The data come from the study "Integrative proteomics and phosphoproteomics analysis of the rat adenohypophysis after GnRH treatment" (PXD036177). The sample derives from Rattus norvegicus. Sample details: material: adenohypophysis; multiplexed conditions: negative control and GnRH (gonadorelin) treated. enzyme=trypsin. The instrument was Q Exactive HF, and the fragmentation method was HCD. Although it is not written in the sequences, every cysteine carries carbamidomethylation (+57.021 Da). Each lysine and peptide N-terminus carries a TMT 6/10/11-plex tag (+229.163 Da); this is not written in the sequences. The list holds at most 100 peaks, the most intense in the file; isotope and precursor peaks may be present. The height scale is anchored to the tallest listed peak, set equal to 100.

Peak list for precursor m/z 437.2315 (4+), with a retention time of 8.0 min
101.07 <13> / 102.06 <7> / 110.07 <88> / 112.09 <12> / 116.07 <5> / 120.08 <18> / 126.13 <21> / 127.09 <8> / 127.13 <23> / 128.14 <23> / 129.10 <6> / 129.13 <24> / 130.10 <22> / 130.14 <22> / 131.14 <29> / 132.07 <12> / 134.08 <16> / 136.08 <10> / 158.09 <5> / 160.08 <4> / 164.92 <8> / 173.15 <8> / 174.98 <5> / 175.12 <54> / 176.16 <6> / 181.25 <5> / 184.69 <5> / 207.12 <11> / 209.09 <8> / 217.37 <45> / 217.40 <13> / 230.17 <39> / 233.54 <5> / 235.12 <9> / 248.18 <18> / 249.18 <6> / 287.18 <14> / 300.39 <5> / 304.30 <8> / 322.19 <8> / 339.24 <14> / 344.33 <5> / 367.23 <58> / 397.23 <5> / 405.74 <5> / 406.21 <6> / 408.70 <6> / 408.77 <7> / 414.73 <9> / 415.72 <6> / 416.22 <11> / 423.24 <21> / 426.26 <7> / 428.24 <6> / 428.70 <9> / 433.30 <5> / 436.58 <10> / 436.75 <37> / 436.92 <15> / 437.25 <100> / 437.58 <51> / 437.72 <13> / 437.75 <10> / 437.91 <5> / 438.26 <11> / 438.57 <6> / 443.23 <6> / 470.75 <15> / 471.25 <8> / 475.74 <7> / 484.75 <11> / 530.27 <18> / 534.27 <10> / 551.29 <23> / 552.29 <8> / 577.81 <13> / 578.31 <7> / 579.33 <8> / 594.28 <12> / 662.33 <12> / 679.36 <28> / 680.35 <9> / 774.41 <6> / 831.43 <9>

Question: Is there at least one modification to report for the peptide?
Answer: No, none.

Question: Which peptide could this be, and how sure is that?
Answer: HPHTEHVQQTFR
Est. probability: 99%

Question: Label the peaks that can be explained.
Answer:
101.07: imm. Q
102.06: imm. E
110.07: imm. H
112.09: imm. R-NH3
120.08: imm. F
126.13: reporter
127.13: reporter
128.14: reporter
129.13: reporter
130.14: reporter
131.14: reporter
158.09: y1-NH3
175.12: y1
207.12: internal-PH-CO
230.17: tag ion
235.12: internal-PH
322.19: y2
339.24: a1
367.23: b1
406.21: y3-NH3
416.22: b5^2
423.24: y3
475.74: b6-H2O^2
484.75: b6^2
534.27: y4-NH3
551.29: y4
552.29: y4 M+1
662.33: b9^2
679.36: y5
680.35: y5 M+1
831.43: b5

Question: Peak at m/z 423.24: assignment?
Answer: You are looking at y3 at m/z 423.24, which corresponds to the last 3 residues (TFR), charge 1+.

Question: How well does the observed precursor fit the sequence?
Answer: That is an error of +0.5 ppm, since the calculated m/z is 437.2313.

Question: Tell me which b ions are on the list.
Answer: b1, b5, b6 and b9.

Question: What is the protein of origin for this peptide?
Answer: Heat shock protein family B (small) member 7 (Hspb7, A0ABK0LT54), residues 180 to 191.